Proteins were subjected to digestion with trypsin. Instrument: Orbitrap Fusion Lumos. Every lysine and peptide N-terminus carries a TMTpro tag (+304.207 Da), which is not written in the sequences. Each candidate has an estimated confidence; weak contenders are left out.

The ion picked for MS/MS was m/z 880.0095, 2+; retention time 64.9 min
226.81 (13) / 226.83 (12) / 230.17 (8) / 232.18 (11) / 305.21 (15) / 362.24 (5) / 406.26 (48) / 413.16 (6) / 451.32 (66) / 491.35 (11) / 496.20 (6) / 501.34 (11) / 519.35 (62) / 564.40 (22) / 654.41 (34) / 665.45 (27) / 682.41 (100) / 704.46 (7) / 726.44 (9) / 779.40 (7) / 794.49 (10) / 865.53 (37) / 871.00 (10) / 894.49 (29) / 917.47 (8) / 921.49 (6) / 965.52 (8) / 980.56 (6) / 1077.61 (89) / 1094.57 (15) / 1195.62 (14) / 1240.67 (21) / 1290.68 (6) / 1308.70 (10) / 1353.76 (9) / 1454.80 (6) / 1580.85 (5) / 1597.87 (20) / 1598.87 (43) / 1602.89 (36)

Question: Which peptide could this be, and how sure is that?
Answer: TLYPDAETIK, probability 99%

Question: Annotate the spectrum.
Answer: y1 +K 451.32 | y2 +I 564.40 | y3 +T 665.45 | y4 +E 794.49 | y5 +A 865.53 | y6 +D 980.56 | y7 +P 1077.61 | y8 +Y 1240.67 | y9 +L 1353.76 | b1 +T 406.26 | b2 +L 519.35 | b3 +Y 682.41 | b5 +PD 894.49 | b6 +A 965.52 | b7 +E 1094.57 | b8 +T 1195.62 | b9 +I 1308.70 | b2-H2O 501.34 | b9-H2O 1290.68 | a2 491.35 | a3 654.41 | parent-H2O++ 871.00 | int. PDAE 413.16 | whole tag 305.21

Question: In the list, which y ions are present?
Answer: y1, y2, y3, y4, y5, y6, y7, y8 and y9.